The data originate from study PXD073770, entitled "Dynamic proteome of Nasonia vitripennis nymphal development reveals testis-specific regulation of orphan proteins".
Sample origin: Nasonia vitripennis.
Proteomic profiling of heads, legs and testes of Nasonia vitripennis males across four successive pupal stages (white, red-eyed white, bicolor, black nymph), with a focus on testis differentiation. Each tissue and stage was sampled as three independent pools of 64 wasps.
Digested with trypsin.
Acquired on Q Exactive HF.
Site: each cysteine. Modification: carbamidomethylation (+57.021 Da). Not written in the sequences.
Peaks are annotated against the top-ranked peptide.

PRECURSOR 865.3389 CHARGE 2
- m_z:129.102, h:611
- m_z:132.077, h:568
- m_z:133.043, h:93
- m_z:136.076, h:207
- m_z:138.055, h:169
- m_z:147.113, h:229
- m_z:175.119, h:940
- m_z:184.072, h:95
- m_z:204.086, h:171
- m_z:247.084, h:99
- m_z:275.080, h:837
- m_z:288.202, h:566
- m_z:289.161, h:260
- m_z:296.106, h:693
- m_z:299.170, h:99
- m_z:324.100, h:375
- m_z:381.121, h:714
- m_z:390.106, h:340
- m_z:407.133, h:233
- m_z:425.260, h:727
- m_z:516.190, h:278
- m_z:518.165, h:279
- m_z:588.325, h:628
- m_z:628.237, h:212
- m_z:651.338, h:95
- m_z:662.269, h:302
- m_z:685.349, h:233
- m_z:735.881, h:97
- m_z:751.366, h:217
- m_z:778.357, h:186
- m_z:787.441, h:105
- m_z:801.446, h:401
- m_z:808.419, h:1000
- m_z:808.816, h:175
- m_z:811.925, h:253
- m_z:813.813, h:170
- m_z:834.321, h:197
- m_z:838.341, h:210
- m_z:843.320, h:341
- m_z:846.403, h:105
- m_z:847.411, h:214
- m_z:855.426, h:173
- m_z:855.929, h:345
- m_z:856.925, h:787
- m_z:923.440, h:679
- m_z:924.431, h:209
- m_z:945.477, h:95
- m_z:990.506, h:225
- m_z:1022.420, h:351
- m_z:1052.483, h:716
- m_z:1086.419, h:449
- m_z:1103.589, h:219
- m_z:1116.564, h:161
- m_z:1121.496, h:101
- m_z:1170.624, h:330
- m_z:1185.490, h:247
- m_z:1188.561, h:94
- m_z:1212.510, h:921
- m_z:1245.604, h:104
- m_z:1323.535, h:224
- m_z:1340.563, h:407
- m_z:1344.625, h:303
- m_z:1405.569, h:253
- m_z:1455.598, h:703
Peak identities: y1 at 175.119 | y2 at 288.202 | y3 at 425.260 | y4 at 588.325 | y6 at 808.419 | y7 at 923.440 | y8 at 1052.483 | y9 at 1212.510 | y10 at 1340.563 | y11 at 1455.598 | b2 at 275.080 | b3 at 390.106 | b4 at 518.165 | y10-NH3 at 1323.535 | y10-NH3++ at 662.269 | a2 at 247.084 | immonium C(cam) at 133.043 | immonium Y at 136.076
Best candidate: NCDQCEDGYYHIR, secure, 99%
Mods: only the fixed ones
Elemental formula: C70H100N22O26S2
Error: +0.7 ppm
Intensity explained: 44%
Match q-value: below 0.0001
From protein: Laminin subunit gamma-1 (A0A7M7G9M7)
Position in protein: 916-928
Taxon: Nasonia vitripennis
Neutral mass: 1728.663 Da
Looks chimeric with: EMTHELLVDDKDASK, charge 2, m/z 865.92; its peaks: y1 at 147.113 | b5 at 628.237 | y7 at 778.357 | y9 at 990.506 | y10 at 1103.589